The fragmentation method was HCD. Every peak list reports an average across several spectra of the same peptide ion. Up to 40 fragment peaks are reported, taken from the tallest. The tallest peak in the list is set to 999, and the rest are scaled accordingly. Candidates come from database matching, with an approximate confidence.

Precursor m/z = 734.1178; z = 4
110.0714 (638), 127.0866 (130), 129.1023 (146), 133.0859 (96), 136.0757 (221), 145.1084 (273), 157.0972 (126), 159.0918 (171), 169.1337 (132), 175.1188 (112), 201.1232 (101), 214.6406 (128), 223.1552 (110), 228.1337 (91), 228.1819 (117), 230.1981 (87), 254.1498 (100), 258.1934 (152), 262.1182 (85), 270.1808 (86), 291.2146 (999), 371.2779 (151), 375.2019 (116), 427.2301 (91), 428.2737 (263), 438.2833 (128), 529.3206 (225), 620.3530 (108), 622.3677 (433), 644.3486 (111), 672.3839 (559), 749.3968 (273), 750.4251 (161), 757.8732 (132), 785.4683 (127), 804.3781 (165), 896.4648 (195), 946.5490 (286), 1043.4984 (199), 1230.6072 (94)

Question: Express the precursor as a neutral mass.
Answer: From (m/z − 1.00728) × 4 we get 2932.442 Da.

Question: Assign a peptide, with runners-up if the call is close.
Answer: (itraq4)-LLWDINTDDFHIFNLQC(cam)DTHK(itraq4)
Probability correct: 99%

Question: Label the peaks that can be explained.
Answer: {"291.21": "y1", "110.07": "immonium H", "672.38": "b4", "145.11": "tag ion", "428.27": "y2", "529.32": "y3", "159.09": "immonium W", "804.38": "y5", "258.19": "b1", "371.28": "b2", "757.87": "b11(2+)", "214.64": "y2(2+)", "785.47": "b5", "375.20": "int IFN", "644.35": "y4", "1230.61": "b9", "228.13": "int IN", "230.20": "a1", "262.12": "int FN"}

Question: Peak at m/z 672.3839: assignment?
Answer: At m/z 672.3839: b4, corresponding to the first 4 residues (LLWD), charge 1+.

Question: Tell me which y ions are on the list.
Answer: y1, y2, y3, y4 and y5.

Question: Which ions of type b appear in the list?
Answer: b1, b2, b4, b5, b9 and b11.